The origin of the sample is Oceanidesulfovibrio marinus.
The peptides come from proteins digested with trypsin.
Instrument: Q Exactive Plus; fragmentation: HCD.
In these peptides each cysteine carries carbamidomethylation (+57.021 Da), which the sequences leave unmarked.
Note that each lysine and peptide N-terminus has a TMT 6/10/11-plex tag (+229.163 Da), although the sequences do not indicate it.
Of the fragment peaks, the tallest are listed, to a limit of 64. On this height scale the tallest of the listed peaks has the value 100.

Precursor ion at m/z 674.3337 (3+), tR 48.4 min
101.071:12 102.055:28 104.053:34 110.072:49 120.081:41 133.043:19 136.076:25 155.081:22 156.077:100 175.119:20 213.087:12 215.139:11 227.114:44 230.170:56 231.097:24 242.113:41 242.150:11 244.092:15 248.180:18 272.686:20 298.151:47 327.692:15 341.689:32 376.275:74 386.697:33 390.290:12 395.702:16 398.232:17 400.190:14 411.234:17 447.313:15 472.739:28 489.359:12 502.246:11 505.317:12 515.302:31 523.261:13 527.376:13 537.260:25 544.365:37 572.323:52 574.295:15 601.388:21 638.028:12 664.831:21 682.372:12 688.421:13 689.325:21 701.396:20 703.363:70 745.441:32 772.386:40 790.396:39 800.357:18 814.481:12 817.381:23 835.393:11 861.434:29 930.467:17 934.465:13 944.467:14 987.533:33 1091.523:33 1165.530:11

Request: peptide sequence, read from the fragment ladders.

The precursor's neutral mass is 2019.979 Da, given m/z 674.3337 and charge 3+.

y series, reading in from the C-terminus, initial value water plus a proton (19.018):
y1 156.077: +137.059 = H
y2 227.114: +71.037 = A
y3 298.151: +71.037 = A
y4 411.234: +113.083 = L/I
y5 574.295: +163.061 = Y
y6 689.325: +115.030 = D
y7 817.381: +128.056 = Q
y8 930.467: +113.086 = L/I
Gap from the last y ion to MH+: 1090.52 = a gap that this step does not resolve

Reading the b ions from the N-terminus, with a proton (1.007) as the start:
b? 515.302: +514.295 = a gap that may be E + R, or V + W, after taking off the terminal +229.16 (this step gives no order)
b? 572.323: +57.021 = G
b? 703.363: +131.040 = M
b? 790.396: +87.033 = S
b? 861.434: +71.038 = A
b? 1091.523: +230.089 = a gap that may be E + T, or M + V (this step gives no order)

Sequence with mass gaps: {514.295}GMSA{230.089}LQDYLAAH. L stands for leucine or isoleucine, which have the same mass.

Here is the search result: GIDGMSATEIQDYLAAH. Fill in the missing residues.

514.295 = (tmt)-GID (calculated 514.295)
230.089 = TE (calculated 230.090)
Its calculated mass is 2019.977 Da, and the precursor gives 2019.979.

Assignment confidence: 99%
Annotated peaks:
156.08 → y1
227.11 → y2
298.15 → y3
411.23 → y4
574.30 → y5
689.33 → y6
817.38 → y7
930.47 → y8
515.30 → b3
572.32 → b4
703.36 → b5
790.40 → b6
861.43 → b7
1091.52 → b9
800.36 → y7-17
400.19 → y7-18^2+
772.39 → b6-18
944.47 → b8-18
213.09 → internal TE-18
231.10 → internal TE
242.15 → internal IQ
244.09 → internal QD
101.07 → Q immonium
102.06 → E immonium
104.05 → M immonium
110.07 → H immonium
136.08 → Y immonium
230.17 → whole tag